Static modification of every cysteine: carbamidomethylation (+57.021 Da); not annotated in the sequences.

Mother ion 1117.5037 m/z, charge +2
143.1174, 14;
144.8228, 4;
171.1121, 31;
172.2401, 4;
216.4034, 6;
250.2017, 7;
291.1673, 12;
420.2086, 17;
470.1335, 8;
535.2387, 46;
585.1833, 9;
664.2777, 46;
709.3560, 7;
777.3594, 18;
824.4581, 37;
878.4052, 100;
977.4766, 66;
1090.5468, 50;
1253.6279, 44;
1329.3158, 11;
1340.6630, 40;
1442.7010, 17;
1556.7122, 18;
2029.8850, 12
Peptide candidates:
1. AVADSSM[Oxidation]DTSYIVTIEDEGSK [secure]
Elemental formula: C92H148N22O40S | Calculated mass: 2232.9944 Da | Precursor error: -0.7 ppm | Intensity explained: 80% | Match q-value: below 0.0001 | Observed mass: 2232.993 Da
Assigned peaks: 143.1174 = a2; 171.1121 = b2; 291.1673 = y3; 420.2086 = y4; 535.2387 = y5; 664.2777 = y6; 777.3594 = y7; 878.4052 = y8; 977.4766 = y9; 1090.5468 = y10; 1253.6279 = y11; 1340.6630 = y12; 1556.7122 = y14

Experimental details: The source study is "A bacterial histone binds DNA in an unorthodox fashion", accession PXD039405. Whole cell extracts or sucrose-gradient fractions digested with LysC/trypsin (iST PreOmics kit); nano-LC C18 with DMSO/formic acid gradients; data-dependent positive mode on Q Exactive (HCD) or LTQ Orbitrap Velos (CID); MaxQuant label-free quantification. Conditions of this sample: organism: Bdellovibrio bacteriovorus; material: cells; extract: whole cell extract; method: Q Exactive, HCD, 120 min gradient. Proteolysis was carried out with trypsin. Peptides were fragmented with HCD.